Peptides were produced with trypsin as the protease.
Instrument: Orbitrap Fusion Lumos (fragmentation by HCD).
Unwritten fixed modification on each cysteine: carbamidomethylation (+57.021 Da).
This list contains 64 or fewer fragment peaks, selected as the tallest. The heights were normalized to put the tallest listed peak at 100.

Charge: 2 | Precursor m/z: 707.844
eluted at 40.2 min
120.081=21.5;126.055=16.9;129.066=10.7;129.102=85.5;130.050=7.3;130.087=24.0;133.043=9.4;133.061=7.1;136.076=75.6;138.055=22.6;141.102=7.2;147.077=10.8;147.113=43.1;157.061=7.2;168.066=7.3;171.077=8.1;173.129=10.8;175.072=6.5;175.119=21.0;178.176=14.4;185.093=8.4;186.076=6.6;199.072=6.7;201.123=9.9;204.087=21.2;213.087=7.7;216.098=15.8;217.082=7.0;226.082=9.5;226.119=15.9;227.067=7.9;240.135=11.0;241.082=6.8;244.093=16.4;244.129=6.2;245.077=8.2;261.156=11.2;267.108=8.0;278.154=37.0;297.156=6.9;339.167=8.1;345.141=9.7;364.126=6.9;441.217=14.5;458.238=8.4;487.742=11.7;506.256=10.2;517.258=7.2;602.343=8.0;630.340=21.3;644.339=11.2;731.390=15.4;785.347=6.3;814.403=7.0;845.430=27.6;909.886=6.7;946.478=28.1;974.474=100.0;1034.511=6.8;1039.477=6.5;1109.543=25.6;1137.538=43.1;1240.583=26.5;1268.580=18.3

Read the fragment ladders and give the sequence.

The precursor, m/z 707.844 with charge state 2+, has neutral mass 1413.673 Da.

The y series is read from the C-terminus and starts from water plus a proton (19.018):
y1 147.113: +128.095 = K
y2 278.154: +131.041 = M
y3 441.217: +163.063 = Y
y? 785.347: +344.130 = a gap (residues unknown)
From the last y ion to the intact peptide (MH+): 629.33 = a gap (residues unknown)

b series, read from the N-terminus, beginning at a proton (1.007):
b? 517.258: +516.251 = a gap (residues unknown)
b? 630.340: +113.082 = L/I
b? 731.390: +101.050 = T
b? 845.430: +114.040 = N
b? 974.474: +129.044 = E
b? 1137.538: +163.064 = Y
b? 1268.580: +131.042 = M
Delta mass, final b ion to full peptide (MH+ minus water): 128.09 = K

Reading, N- to C-terminus: [516.251 Da]LTNEYMK (unresolved stretches are given as masses). Any L could be I.

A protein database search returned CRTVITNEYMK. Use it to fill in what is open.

The gap of 516.251 is C[Carbamidomethyl]RTV, calculated 516.248.
Peptide mass: 1413.674 Da (calculated).

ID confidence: 0.99
Annotation: y1-H2O at 129.102; y1-NH3 at 130.087; a1 at 133.043; immonium Y at 136.076; y1 at 147.113; internal TV-CO at 173.129; internal TV at 201.123; internal TN at 216.098; internal NE-H2O at 226.082; internal NE at 244.093; y2 at 278.154; internal TNE at 345.141; y3 at 441.217; b8++ at 487.742; b4 at 517.258; a5 at 602.343; b5 at 630.340; b6 at 731.390; y6 at 785.347; b7 at 845.430; a8 at 946.478; b8 at 974.474; a9 at 1109.543; b9 at 1137.538; a10 at 1240.583; b10 at 1268.580